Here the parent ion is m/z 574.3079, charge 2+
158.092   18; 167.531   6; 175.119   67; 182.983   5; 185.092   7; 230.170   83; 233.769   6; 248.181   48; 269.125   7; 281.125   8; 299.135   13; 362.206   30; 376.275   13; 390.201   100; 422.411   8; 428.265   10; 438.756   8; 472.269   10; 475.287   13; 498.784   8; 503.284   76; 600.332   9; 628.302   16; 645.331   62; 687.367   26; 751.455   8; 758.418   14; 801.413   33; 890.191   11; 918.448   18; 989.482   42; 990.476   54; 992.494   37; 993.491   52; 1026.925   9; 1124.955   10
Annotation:
175.119  y1
645.331  y6
758.418  y7
390.201  b1
503.284  b2
600.332  b3
687.367  b4
801.413  b5
158.092  y1-17
628.302  y6-17
362.206  a1
475.287  a2
185.092  int PS
281.125  int PSN-18
299.135  int PSN
230.170  tag ion
ID: (tmt)-C(cam)LPSNATR (98%)
Elemental formula: C44[13C]4H83N14[15N]O15S
Matched intensity: 61%
Backbone bonds with an ion: 6 of 7
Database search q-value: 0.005
Protein's organism: Homo sapiens
Neutral mass: 1146.601 Da
Residues whose order the peaks leave open: A6-T7

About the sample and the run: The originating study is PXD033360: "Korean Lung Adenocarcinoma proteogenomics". organism=Homo sapiens. Experimental condition: material: lung tissue; clinical group: never-smoker lung adenocarcinoma without EGFR or ALK alteration; extract: tryptic peptides, high-pH reversed-phase fraction, global proteome; fraction: 15. The protease here was trypsin. The spectra come from Q Exactive, and fragmentation was by HCD.